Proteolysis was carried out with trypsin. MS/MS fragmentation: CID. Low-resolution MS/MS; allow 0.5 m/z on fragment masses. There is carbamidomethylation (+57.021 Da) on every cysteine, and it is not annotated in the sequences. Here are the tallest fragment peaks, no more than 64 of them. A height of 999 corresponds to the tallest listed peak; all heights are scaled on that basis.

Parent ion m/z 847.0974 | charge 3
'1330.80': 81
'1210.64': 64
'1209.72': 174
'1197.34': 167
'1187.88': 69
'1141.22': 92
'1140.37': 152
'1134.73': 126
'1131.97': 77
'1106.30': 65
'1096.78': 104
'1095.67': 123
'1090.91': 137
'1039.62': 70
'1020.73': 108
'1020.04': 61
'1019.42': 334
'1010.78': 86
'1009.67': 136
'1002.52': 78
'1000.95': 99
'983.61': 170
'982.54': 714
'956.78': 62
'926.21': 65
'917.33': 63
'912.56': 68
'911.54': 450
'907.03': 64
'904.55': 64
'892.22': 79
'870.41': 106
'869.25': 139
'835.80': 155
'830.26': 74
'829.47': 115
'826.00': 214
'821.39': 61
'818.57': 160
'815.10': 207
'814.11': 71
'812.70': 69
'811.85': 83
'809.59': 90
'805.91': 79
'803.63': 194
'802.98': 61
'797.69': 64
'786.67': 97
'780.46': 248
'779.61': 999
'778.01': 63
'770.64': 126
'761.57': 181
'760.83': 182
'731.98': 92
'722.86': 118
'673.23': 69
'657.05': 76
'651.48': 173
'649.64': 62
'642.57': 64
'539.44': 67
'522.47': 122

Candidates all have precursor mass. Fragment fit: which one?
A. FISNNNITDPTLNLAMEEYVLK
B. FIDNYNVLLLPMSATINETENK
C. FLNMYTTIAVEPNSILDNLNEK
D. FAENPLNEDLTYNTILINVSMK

Option A. The matched b and y ions number 16 for A, 4 for B, 4 for C and 5 for D.

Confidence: 99%
Ion assignments: y4 = 522.47 | y5 = 651.48 | b12-H2O^2+ = 657.05 | b13^2+ = 722.86 | b14-H2O^2+ = 770.64 | b14^2+ = 779.61 | y6 = 780.46 | b7 = 803.63 | y14-H2O^2+ = 809.59 | b15^2+ = 815.10 | y14^2+ = 818.57 | y15^2+ = 869.25 | b8 = 904.55 | y7 = 911.54 | y7 M+1 = 912.56 | y8 = 982.54 | y8 M+1 = 983.61 | b9-NH3 = 1002.52 | b18^2+ = 1009.67 | b9 = 1019.42 | y18^2+ = 1039.62 | y9 = 1095.67 | y20^2+ = 1140.37 | b21^2+ = 1197.34 | y10 = 1209.72 | y10 M+1 = 1210.64 | b12 = 1330.80